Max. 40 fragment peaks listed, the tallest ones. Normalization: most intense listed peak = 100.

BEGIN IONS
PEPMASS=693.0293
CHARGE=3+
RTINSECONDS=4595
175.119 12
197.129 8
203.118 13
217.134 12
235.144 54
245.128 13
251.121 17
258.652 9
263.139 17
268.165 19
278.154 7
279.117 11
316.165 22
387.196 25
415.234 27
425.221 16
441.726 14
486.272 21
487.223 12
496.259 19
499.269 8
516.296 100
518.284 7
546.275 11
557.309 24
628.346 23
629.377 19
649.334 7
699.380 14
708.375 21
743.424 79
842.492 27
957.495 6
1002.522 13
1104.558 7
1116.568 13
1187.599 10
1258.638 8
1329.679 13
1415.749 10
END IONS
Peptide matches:
1. YVPFAAVAAANC[Carbamidomethyl]VNIPLMR | very high
Modified residues: carbamidomethylation on C12
Calculated mass: 2076.0649 Da
Mass error: +0.6 ppm
Share of listed intensity explained: 66%
Cleavages seen: 12 of 18
Organism: Psylliodes chrysocephalus
Measured neutral mass: 2076.066 Da
Fragment ions: 175.12 = y1 | 197.13 = internal VP | 235.14 = a2 | 245.13 = b2-H2O | 258.65 = y4^2 | 263.14 = b2 | 316.17 = internal PFA | 415.23 = internal VPFA | 486.27 = internal PFAAV | 499.27 = y4-NH3 | 516.30 = y4 | 557.31 = internal PFAAVA | 629.38 = y5 | 649.33 = b6 | 743.42 = y6 | 842.49 = y7 | 1002.52 = y8 | 1116.57 = y9 | 1187.60 = y10 | 1258.64 = y11 | 1329.68 = y12

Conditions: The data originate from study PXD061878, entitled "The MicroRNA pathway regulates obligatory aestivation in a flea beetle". The sample under study is from Psylliodes chrysocephalus. Sample details: material: whole body, adult females (pool of 4). Proteolysis was carried out with trypsin. Instrument: Q Exactive (fragmentation by HCD).